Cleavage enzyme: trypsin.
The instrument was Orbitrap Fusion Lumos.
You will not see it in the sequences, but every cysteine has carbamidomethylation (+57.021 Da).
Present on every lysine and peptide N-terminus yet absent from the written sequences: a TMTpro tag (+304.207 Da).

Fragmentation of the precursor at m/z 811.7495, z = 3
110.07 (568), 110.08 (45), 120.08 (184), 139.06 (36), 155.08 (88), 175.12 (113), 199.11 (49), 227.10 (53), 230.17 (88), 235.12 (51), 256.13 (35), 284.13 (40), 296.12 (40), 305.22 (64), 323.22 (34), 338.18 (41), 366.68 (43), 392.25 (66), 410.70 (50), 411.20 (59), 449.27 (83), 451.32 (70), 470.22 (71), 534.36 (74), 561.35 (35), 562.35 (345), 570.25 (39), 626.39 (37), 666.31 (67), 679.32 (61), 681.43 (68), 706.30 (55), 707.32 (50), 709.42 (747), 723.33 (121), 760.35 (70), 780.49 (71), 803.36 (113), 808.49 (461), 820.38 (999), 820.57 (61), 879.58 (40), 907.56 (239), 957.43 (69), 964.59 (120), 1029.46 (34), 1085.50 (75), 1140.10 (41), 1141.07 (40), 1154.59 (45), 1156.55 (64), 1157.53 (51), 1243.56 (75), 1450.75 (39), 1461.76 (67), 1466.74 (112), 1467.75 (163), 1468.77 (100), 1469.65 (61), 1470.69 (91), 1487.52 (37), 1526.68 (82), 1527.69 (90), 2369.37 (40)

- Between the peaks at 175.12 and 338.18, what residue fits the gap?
  Delta = 163.06; match: tyrosine (Y) (residue mass 163.06).

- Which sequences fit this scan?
  SGLFVVGPESAGAHPGPACYR
Match probability: 0.99
Lower-ranked matches: nothing close

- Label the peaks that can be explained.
  immonium H 110.07 | immonium F 120.08 | int. GP 155.08 | y1 175.12 | int. PE-CO 199.11 | int. PE 227.10 | int. HP 235.12 | int. GPE 284.13 | intact tag 305.22 | y2 338.18 | b1 392.25 | y7 2+ 410.70 | b2 449.27 | a3 534.36 | b3 562.35 | y11-NH3 2+ 570.25 | y5 666.31 | a4 681.43 | y6-NH3 706.30 | b4 709.42 | y6 723.33 | y7-NH3 803.36 | b5 808.49 | y7 820.38 | b6 907.56 | y8 957.43 | b7 964.59 | y10 1085.50 | y11 1156.55 | y12 1243.56 | y14 1469.65 | y15 1526.68 | y15 iso1 1527.69

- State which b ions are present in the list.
  b1, b2, b3, b4, b5, b6 and b7.

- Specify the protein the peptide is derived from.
  5-oxoprolinase (Oplah, Q8K010), residues 364 to 384.

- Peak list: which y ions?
  y1, y2, y5, y6, y7, y8, y10, y11, y12, y14 and y15.